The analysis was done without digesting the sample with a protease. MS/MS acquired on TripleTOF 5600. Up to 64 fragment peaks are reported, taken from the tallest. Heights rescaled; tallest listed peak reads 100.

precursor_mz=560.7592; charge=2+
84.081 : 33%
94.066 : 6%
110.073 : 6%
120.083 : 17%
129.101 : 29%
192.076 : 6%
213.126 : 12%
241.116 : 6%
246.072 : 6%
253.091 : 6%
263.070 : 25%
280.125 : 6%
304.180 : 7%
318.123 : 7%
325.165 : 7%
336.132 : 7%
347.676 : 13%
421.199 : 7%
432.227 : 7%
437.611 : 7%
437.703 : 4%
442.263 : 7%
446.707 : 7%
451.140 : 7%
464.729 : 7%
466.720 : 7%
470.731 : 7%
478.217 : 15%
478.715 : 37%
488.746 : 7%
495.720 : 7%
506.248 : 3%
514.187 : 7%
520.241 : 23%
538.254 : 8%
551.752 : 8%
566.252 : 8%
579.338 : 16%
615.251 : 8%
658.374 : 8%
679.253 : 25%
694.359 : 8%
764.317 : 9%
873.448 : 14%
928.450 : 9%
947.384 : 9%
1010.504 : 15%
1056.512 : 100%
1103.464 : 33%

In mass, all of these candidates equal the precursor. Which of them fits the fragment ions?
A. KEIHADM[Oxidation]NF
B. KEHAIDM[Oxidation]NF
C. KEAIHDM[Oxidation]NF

The answer is C. Matched b and y ions per candidate: 6 for A, 6 for B and 8 for C.

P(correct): 99%
Fragment matches:
imm K-NH3 84.081
imm H 110.073
imm F 120.083
b4-NH3^2 213.126
b2-NH3 241.116
y2 280.125
b6^2 347.676
b7^2 421.199
b4 442.263
b8^2 478.217
prec-H2O^2 551.752
b5 579.338
y5-CH4SO 615.251
y5 679.253
b6 694.359